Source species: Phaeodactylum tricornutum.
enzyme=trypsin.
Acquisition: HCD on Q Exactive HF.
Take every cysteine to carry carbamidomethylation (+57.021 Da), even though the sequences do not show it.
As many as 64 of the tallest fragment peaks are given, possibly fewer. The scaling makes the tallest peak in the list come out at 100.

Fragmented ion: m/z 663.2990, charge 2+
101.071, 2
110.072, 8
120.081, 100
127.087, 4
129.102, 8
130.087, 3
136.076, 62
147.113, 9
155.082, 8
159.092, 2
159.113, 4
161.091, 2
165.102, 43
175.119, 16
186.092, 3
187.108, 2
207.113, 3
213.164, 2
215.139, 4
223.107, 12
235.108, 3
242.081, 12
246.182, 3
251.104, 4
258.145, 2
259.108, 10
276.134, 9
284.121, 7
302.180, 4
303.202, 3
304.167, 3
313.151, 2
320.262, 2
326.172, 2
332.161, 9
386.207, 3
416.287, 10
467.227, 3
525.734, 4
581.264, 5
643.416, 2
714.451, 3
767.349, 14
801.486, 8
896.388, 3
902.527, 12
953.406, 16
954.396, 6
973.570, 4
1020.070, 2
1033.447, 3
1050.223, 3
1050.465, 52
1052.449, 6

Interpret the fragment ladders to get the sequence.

Precursor: m/z 663.2990; charge: 2+; neutral mass: 1324.583 Da.

From the C-terminus, the y series, with water plus one proton (19.018) as its origin:
y1 175.119: +156.101 = R
y2 304.167: +129.048 = E
y3 467.227: +163.060 = Y
y4 581.264: +114.037 = N
y5 767.349: +186.085 = W
y6 896.388: +129.039 = E
y7 953.406: +57.018 = G
y8 1050.465: +97.059 = P
What is left from the last y ion to MH+: 275.13 = maybe F + Q, or K + M(+15.99); order not shown

Partial sequence: [275.13 Da]PGEWNYER.

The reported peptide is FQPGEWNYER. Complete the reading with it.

FQ accounts for the 275.13 gap (calc. 275.127).
Its calculated mass is 1324.584 Da, and the precursor gives 1324.583.

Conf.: near certain
Peak assignments: imm F = 120.08, imm Y = 136.08, y8 = 1050.47, y7 = 953.41, y1 = 175.12, y5 = 767.35, b2-NH3 = 259.11, b2 = 276.13, int PG = 155.08, y4 = 581.26, y8++ = 525.73, int PG-CO = 127.09, y8-NH3 = 1033.45, y3 = 467.23, y6 = 896.39, y2 = 304.17, imm Q = 101.07, imm W = 159.09
Likely co-fragmented peptide: VSYATSAVQLGVK/2 at m/z 661.87, with y1 = 147.11, b2 = 187.11, y2 = 246.18, y3 = 303.20, y4 = 416.29, y6 = 643.42, y7 = 714.45, y8 = 801.49, y9 = 902.53, y10 = 973.57